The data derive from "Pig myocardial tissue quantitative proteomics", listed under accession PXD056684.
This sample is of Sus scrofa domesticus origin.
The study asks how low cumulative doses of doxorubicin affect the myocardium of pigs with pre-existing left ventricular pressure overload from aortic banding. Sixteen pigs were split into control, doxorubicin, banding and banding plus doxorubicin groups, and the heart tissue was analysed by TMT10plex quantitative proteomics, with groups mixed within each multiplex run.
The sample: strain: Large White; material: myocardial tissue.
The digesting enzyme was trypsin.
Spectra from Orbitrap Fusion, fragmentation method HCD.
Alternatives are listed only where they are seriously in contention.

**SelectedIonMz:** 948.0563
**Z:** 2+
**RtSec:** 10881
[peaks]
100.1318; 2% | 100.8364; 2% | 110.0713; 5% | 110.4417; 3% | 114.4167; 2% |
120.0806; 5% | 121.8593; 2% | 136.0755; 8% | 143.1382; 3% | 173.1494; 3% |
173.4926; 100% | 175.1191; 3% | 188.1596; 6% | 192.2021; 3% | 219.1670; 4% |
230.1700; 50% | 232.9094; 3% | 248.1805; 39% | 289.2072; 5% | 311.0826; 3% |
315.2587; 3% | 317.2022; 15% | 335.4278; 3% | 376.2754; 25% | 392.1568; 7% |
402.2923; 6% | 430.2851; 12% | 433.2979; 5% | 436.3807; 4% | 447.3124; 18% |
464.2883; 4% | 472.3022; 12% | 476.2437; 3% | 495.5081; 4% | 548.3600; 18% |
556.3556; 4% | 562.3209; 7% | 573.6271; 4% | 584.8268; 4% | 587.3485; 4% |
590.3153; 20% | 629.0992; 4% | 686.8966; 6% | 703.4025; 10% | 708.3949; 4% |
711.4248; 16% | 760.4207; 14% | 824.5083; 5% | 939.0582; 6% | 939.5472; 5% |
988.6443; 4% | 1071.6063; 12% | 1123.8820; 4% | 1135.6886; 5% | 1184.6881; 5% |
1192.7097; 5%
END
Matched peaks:
376.28: y_1 +K[+229.1629]
447.31: y_2 +A
548.36: y_3 +T
711.42: y_4 +Y
824.51: y_5 +I
1135.69: y_8 +PTL
1192.71: y_9 +G
317.20: b_1 +[+229.1629]-S
430.29: b_2 +L
590.32: b_3 +C[+57.0215]
703.40: b_4 +L
760.42: b_5 +G
1071.61: b_8 +PTL
1184.69: b_9 +I
289.21: a_1
402.29: a_2
562.32: a_3
939.06: prec-18(2+)
939.55: prec-17(2+)
136.08: immonium Y
230.17: cleaved tag
Best hit: [+229.1629]-SLC[+57.0215]LGPTLIYTAK[+229.1629]
Posterior probability: 99%
Modified residues: a TMT 6/10/11-plex tag on the N-terminus, carbamidomethylation on C3 and a TMT 6/10/11-plex tag on K13
Molecular formula: C81[13C]8H149N17[15N]2O23S
Error: -1.2 ppm
Share of listed intensity explained: 50%
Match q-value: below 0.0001
Protein: Succinate dehydrogenase cytochrome b560 subunit, mitochondrial (SDHC, D0VWV4)
Residues: 105-117